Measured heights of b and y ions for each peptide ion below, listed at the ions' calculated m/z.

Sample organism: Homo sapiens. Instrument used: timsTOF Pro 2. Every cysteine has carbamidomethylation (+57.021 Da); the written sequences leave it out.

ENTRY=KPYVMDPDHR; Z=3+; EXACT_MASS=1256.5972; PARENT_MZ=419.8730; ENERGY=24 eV
# Peak m/z | relative abundance | Ion
262.6324 | 43 | y4 2+
312.1779 | 92 | y2
320.1459 | 32 | y5 2+
389.2183 | 9 | b3
427.2048 | 35 | y3
488.2867 | 55 | b4
516.7320 | 33 | y8 2+
524.2576 | 100 | y4
565.2584 | 20 | y9 2+
619.3272 | 24 | b5
639.2845 | 4 | y5
734.3542 | 28 | b6
770.3250 | 29 | y6
869.3934 | 56 | y7
946.4339 | 23 | b8
1032.4568 | 10 | y8

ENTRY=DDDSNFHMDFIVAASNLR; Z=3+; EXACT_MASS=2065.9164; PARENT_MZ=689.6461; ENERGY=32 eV
# Peak m/z | relative abundance | Ion
288.2030 | 8 | y2
316.1797 | 11 | y6 2+
365.7140 | 2 | y7 2+
416.1488 | 16 | b7 2+
489.2780 | 19 | y4
547.1631 | 11 | b5
560.3151 | 39 | y5
612.7167 | 9 | b10 2+
631.3522 | 100 | y6
669.2588 | 16 | b11 2+
687.3533 | 3 | y12 2+
694.2314 | 6 | b6
730.4206 | 69 | y7
754.3115 | 7 | b13 2+
831.2904 | 7 | b7
843.5047 | 6 | y8
861.4250 | 14 | y15 2+
918.9385 | 6 | y16 2+
962.3309 | 10 | b8
990.5731 | 1 | y9
1077.3578 | 6 | b9
1105.6000 | 7 | y10
1224.4263 | 4 | b10
1236.6405 | 7 | y11
1337.5103 | 11 | b11
1436.5787 | 2 | b12
1507.6158 | 6 | b13

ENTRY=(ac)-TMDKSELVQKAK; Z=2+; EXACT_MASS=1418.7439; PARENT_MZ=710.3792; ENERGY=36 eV
# Peak m/z | relative abundance | Ion
346.2449 | 25 | y3
390.1329 | 60 | b3
474.3035 | 100 | y4
573.3719 | 53 | y5
605.2599 | 44 | b5
686.4559 | 32 | y6
734.3026 | 79 | b6
815.4985 | 42 | y7
847.3866 | 32 | b7
902.5306 | 34 | y8
946.4550 | 62 | b8
1030.6255 | 41 | y9
1074.5135 | 9 | b9
1145.6525 | 54 | y10
1273.6456 | 34 | b11

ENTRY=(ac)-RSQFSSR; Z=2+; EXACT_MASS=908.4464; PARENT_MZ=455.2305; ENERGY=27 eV
# Peak m/z | relative abundance | Ion
262.1510 | 13 | y2
349.1830 | 76 | y3
414.2096 | 58 | b3
496.2514 | 100 | y4
561.2780 | 63 | b4
624.3100 | 84 | y5
648.3100 | 83 | b5
735.3420 | 87 | b6

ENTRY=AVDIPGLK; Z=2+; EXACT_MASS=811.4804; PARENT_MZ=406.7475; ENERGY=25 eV
# Peak m/z | relative abundance | Ion
260.1969 | 5 | y2
286.1397 | 17 | b3
317.2183 | 16 | y3
414.2711 | 86 | y4
496.2766 | 19 | b5
527.3552 | 36 | y5
553.2980 | 15 | b6
642.3821 | 100 | y6
741.4505 | 22 | y7

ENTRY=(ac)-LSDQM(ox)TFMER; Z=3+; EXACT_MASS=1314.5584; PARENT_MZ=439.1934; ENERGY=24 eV
# Peak m/z | relative abundance | Ion
304.1616 | 91 | y2
435.2020 | 80 | y3
580.7392 | 100 | y9 2+
633.2549 | 81 | b5
881.3710 | 60 | b7

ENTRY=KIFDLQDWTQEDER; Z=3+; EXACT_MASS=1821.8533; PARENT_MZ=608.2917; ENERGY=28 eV
# Peak m/z | relative abundance | Ion
304.1616 | 20 | y2
338.6485 | 21 | y5 2+
389.1723 | 25 | y6 2+
389.2547 | 46 | b3
419.1885 | 14 | y3
482.2120 | 24 | y7 2+
504.2816 | 9 | b4
523.7689 | 30 | b8 2+
548.2311 | 58 | y4
574.2928 | 35 | b9 2+
617.3657 | 27 | b5
676.2897 | 51 | y5
745.4243 | 38 | b6
760.3568 | 17 | b12 2+
777.3373 | 100 | y6
860.4512 | 61 | b7
963.4166 | 27 | y7
1046.5305 | 21 | b8
1078.4436 | 24 | y8
1147.5782 | 5 | b9

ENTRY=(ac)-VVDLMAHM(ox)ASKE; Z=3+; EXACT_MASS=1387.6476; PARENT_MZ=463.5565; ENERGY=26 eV
# Peak m/z | relative abundance | Ion
363.1874 | 10 | y3
395.1816 | 72 | y7 2+
460.7019 | 48 | y8 2+
517.2439 | 59 | y9 2+
557.2570 | 56 | b10 2+
574.7574 | 100 | y10 2+
581.2599 | 56 | y5
600.3062 | 61 | b5
624.2916 | 73 | y11 2+
671.3433 | 51 | b6
718.3188 | 42 | y6
789.3560 | 83 | y7
920.3964 | 24 | y8
955.4376 | 56 | b8
1033.4805 | 22 | y9

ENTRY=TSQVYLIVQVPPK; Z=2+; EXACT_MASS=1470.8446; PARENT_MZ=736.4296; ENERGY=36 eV
# Peak m/z | relative abundance | Ion
244.1656 | 51 | y2
317.1456 | 63 | b3
341.2183 | 100 | y3
416.2140 | 21 | b4
440.2867 | 52 | y4
579.2773 | 38 | b5
667.4138 | 55 | y6
692.3614 | 24 | b6
780.4978 | 86 | y7
805.4454 | 34 | b7
893.5818 | 74 | y8
904.5139 | 19 | b8
1032.5724 | 9 | b9
1056.6451 | 83 | y9
1131.6409 | 64 | b10
1155.7136 | 53 | y10

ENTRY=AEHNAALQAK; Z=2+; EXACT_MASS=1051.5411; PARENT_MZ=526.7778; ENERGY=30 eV
# Peak m/z | relative abundance | Ion
218.1499 | 17 | y2
338.1459 | 38 | b3
346.2085 | 24 | y3
452.1888 | 36 | b4
459.2926 | 26 | y4
523.2260 | 20 | b5
530.3297 | 43 | y5
594.2631 | 54 | b6
601.3668 | 41 | y6
707.3471 | 58 | b7
715.4097 | 100 | y7
835.4057 | 33 | b8
852.4686 | 46 | y8
906.4428 | 19 | b9
981.5112 | 25 | y9

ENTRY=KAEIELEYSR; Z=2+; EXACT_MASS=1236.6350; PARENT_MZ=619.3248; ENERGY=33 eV
# Peak m/z | relative abundance | Ion
329.1819 | 100 | b3
425.2143 | 50 | y3
442.2660 | 47 | b4
554.2569 | 52 | y4
571.3086 | 57 | b5
667.3409 | 75 | y5
684.3926 | 64 | b6
796.3835 | 96 | y6
813.4352 | 20 | b7
909.4677 | 100 | y7
976.4986 | 17 | b8
1038.5103 | 80 | y8
1109.5474 | 69 | y9

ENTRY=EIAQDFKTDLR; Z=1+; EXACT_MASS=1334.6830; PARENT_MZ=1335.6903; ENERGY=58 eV
# Peak m/z | relative abundance | Ion
288.2030 | 100 | y2
403.2299 | 16 | y3
779.4410 | 61 | y6
933.4677 | 67 | b8
1048.4945 | 60 | b9
1161.5786 | 59 | b10
1206.6477 | 84 | y10

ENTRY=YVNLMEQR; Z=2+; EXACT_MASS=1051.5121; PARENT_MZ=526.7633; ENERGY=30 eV
# Peak m/z | relative abundance | Ion
263.1390 | 23 | b2
303.1775 | 24 | y2
377.1819 | 41 | b3
432.2201 | 6 | y3
490.2660 | 14 | b4
563.2606 | 61 | y4
676.3447 | 29 | y5
750.3491 | 36 | b6
790.3876 | 100 | y6
889.4560 | 28 | y7

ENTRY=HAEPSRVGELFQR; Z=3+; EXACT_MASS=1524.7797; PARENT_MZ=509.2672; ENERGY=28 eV
# Peak m/z | relative abundance | Ion
303.1775 | 12 | y2
338.1459 | 11 | b3
450.2459 | 16 | y3
482.2358 | 36 | b9 2+
538.7778 | 12 | b10 2+
563.3300 | 2 | y4
594.8278 | 40 | y10 2+
612.3120 | 19 | b11 2+
659.3491 | 24 | y11 2+
676.3413 | 3 | b12 2+
694.8677 | 100 | y12 2+
749.3940 | 29 | y6
848.4625 | 6 | y7
1188.6484 | 3 | y10